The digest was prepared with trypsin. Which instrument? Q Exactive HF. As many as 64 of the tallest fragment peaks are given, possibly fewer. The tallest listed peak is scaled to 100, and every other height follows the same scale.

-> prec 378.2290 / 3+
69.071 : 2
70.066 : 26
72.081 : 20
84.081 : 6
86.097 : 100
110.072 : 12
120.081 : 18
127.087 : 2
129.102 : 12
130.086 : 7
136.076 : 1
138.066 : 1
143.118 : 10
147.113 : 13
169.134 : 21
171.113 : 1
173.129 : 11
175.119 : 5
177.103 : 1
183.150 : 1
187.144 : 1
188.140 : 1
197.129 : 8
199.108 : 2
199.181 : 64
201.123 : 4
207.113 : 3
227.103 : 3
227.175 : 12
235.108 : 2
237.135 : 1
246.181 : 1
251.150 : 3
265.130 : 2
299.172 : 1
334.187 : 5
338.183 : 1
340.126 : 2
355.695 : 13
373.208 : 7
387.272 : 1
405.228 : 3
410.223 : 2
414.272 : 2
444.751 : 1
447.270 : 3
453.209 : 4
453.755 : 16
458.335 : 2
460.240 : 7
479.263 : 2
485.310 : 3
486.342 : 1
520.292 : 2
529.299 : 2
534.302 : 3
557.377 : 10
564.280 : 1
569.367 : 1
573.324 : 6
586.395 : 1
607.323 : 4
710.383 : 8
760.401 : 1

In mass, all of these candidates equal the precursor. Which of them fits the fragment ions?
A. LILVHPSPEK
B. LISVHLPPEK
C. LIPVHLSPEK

The peptide is LIPVHLSPEK (C). Matched ions (b and y): 5 for A, 4 for B and 9 for C.

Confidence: 99%
Fragment matches:
70.066 immonium P
72.081 immonium V
84.081 immonium K-NH3
86.097 immonium L/I
110.072 immonium H
129.102 y1-H2O
130.086 y1-NH3
147.113 y1
169.134 int. PV-CO
173.129 int. LS-CO
197.129 int. PV
199.108 int. PE-CO
199.181 a2
201.123 int. LS
227.103 int. PE
227.175 b2
237.135 int. VH
251.150 int. HL
334.187 int. PVH
338.183 int. HLS
355.695 y6^2+
373.208 y3
405.228 y7^2+
444.751 y8-H2O^2+
447.270 int. IPVH
453.755 y8^2+
460.240 y4
534.302 int. PVHLS
573.324 y5
710.383 y6